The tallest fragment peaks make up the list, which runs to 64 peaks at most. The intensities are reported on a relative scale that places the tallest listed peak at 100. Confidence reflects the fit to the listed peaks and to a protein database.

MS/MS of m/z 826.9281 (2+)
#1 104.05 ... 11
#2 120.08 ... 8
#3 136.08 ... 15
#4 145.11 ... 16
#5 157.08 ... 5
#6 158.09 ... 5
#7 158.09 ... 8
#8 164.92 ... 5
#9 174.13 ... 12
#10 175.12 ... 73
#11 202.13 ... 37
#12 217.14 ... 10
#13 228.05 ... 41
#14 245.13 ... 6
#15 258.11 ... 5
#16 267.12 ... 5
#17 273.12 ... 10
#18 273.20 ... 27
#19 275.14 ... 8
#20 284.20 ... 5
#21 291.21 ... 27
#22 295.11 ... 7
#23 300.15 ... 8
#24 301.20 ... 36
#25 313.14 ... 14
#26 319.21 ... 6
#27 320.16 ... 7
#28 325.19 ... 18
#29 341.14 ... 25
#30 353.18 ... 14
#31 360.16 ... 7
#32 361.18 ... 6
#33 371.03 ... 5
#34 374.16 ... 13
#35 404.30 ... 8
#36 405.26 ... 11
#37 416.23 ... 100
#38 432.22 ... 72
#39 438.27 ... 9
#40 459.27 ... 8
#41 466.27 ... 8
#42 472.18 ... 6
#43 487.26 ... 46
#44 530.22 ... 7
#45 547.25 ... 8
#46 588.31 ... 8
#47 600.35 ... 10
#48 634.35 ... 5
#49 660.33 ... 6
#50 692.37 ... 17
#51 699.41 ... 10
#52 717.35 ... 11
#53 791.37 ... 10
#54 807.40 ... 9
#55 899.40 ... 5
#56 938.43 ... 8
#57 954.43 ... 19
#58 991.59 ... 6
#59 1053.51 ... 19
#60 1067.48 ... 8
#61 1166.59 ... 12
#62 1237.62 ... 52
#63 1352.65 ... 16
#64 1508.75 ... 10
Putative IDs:
  (itraq4)-GVN(deam)AIVYMIDAADR: very strong
Modified residues: an iTRAQ 4-plex tag on the N-terminus and deamidation on N3; Matched intensity: 69%; Backbone bonds with an ion: 12 of 13; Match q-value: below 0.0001; From protein: ADP-ribosylation factor-like protein 8B (Arl8b, Q9CQW2); Stretches of unproven order: A12-D13
Peak assignments: 104.05 (imm. M), 136.08 (imm. Y), 145.11 (whole tag), 158.09 (y1-NH3), 174.13 (a1), 175.12 (y1), 202.13 (b1), 217.14 (int MI-CO), 245.13 (int MI), 258.11 (int DAA), 267.12 (int YM-CO), 273.12 (y2-NH3), 273.20 (a2), 284.20 (int AIV), 295.11 (int YM), 300.15 (int N(deam)AI), 301.20 (b2), 360.16 (int MID), 361.18 (y3), 416.23 (b3), 432.22 (y4), 459.27 (a4), 487.26 (b4), 530.22 (y5-NH3), 547.25 (y5), 600.35 (b5), 660.33 (y6), 699.41 (b6), 717.35 (y13-H2O²⁺), 791.37 (y7), 954.43 (y8), 1053.51 (y9), 1166.59 (y10), 1237.62 (y11), 1352.65 (y12)

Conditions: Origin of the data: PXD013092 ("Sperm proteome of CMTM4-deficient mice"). The sample under study is from Mus musculus. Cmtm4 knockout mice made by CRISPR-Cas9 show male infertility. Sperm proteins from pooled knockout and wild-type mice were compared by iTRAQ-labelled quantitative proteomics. Conditions of this sample: material: sperm; itraq mix: Cmtm4 knockout and wild type. Proteins were proteolysed with trypsin. The spectra were recorded on Q Exactive.